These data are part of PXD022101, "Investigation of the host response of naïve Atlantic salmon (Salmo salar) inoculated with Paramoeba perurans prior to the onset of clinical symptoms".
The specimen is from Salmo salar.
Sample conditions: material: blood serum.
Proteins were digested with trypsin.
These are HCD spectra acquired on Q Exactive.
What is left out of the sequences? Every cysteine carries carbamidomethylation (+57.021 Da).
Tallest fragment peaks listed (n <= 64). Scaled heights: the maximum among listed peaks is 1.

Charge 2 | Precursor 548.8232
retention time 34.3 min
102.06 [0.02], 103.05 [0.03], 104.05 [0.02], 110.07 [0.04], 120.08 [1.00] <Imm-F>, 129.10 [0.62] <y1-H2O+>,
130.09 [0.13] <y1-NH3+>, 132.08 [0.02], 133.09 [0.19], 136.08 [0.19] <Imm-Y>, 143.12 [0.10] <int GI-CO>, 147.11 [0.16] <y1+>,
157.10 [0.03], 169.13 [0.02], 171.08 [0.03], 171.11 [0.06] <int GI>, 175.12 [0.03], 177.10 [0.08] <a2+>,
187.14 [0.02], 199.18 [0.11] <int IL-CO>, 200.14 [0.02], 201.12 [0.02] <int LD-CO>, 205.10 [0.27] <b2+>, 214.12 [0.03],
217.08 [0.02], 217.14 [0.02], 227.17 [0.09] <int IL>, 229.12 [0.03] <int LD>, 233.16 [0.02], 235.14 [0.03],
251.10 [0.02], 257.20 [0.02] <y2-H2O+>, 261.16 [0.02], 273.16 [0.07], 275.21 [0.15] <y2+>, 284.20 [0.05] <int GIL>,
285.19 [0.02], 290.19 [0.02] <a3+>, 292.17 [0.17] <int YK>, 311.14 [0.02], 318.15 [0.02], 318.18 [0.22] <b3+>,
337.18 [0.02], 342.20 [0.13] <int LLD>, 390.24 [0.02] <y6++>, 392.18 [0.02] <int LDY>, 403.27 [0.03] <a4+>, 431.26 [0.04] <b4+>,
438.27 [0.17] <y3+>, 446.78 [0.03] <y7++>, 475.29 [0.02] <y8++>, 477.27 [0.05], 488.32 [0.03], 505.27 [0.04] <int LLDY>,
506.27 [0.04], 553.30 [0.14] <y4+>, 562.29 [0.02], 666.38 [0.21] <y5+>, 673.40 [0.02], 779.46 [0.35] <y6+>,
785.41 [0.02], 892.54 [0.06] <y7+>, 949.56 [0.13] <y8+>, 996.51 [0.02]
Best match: FGILLDYKK
Conf.: 99%
Mods: none
Theoretical neutral mass: 1095.6328 Da
Mass error: -0.9 ppm
Matched intensity: 84%
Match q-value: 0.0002
Organism: Salmo salar
Observed mass: 1095.632 Da